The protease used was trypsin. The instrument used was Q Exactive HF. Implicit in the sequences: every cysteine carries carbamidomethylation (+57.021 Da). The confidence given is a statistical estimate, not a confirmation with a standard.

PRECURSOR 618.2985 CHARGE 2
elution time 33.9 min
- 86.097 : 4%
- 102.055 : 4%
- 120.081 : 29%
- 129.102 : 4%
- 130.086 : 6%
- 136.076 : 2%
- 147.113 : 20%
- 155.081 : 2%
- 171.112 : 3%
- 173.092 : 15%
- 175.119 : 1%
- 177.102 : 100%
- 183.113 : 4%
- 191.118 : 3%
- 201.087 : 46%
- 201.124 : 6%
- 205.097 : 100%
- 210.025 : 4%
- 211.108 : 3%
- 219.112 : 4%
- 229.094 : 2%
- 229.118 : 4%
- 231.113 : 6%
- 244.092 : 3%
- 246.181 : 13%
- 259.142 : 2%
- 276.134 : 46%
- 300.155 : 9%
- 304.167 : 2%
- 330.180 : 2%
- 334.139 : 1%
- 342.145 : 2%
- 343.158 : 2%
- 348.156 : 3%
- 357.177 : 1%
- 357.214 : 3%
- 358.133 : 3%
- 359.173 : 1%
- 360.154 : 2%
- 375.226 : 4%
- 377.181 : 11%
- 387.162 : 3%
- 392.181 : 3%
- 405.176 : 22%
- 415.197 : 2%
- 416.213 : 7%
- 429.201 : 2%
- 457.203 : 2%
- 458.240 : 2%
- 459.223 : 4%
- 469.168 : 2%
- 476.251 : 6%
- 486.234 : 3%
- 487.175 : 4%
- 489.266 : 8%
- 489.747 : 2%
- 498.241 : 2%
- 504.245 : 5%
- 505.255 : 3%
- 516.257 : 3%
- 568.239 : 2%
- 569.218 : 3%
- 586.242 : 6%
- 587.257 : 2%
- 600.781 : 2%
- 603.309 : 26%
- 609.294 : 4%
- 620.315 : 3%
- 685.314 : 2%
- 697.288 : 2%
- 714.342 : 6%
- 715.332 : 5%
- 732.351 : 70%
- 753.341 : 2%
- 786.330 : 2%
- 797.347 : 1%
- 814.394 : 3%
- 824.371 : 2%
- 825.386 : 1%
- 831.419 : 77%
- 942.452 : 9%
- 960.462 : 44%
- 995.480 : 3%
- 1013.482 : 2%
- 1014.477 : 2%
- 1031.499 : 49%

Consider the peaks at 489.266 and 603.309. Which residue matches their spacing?
A difference of 114.043 is observed; it matches asparagine (N), residue mass 114.043.

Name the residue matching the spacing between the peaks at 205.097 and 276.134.
The two peaks differ by 71.037; this matches alanine (A), residue mass 71.037.

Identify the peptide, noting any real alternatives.
  GFAEVENNEVK: 99%

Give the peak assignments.
Imm-E (102.055), Imm-F (120.081), y1-H2O (129.102), y1-NH3 (130.086), y1 (147.113), int. AE-CO (173.092), a2 (177.102), int. FA-CO (191.118), int. AE (201.087), int. EV-CO (201.124), b2 (205.097), int. EV-H2O (211.108), int. FA (219.112), int. NN (229.094), int. EV (229.118), int. EN (244.092), y2 (246.181), b3 (276.134), int. AEV (300.155), int. VEN (343.158), int. FAE (348.156), y3-H2O (357.214), int. ENN (358.133), y3 (375.226), a4 (377.181), b4-H2O (387.162), b4 (405.176), y7++ (416.213), int. AEVE (429.201), int. VENN (457.203), a5 (476.251), b5-H2O (486.234), int. ENNE (487.175), y4 (489.266), b5 (504.245), y9++ (516.257), y5 (603.309), precursor-H2O++ (609.294), y6-H2O (714.342), y6 (732.351), y7-NH3 (814.394), y7 (831.419), y8-H2O (942.452), y8 (960.462), y9-H2O (1013.482), y9-NH3 (1014.477), y9 (1031.499)

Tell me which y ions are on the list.
y1, y2, y3, y4, y5, y6, y7, y8 and y9.